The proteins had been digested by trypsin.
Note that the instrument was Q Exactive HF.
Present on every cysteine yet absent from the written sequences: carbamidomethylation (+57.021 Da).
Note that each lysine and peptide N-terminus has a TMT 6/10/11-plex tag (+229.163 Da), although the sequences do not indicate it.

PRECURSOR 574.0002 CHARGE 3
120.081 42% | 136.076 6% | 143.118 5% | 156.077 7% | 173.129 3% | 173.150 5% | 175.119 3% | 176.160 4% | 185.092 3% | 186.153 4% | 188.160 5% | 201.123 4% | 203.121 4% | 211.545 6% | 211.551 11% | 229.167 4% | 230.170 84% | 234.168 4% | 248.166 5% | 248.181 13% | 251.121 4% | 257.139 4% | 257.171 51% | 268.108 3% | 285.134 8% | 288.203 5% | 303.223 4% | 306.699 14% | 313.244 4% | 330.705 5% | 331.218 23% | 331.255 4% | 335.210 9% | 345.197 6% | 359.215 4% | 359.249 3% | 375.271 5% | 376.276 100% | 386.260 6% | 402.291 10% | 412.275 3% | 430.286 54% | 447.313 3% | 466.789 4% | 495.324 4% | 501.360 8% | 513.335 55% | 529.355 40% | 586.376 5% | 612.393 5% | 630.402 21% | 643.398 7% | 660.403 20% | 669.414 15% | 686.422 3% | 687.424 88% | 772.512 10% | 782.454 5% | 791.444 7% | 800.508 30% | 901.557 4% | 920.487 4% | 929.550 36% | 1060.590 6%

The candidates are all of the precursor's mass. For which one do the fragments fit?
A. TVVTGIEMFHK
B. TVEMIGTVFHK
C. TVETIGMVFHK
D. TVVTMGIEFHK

A fits best. How many b and y ions does each candidate match? 15 for A, 8 for B, 8 for C and 10 for D.

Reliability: 99%
Fragment matches: 120.081: immonium F; 173.129: VT-CO internal; 201.123: VT internal; 230.170: whole tag; 257.139: FH-CO internal; 257.171: y_2++; 285.134: FH internal; 303.223: a_1; 330.705: y_3++; 331.218: b_1; 359.249: y_1-NH3; 376.276: y_1; 402.291: a_2; 412.275: b_2-H2O; 430.286: b_2; 495.324: y_2-H2O; 501.360: a_3; 513.335: y_2; 529.355: b_3; 612.393: b_4-H2O; 630.402: b_4; 660.403: y_3; 669.414: b_5-H2O; 687.424: b_5; 772.512: a_6; 791.444: y_4; 800.508: b_6; 901.557: a_7; 920.487: y_5; 929.550: b_7; 1060.590: b_8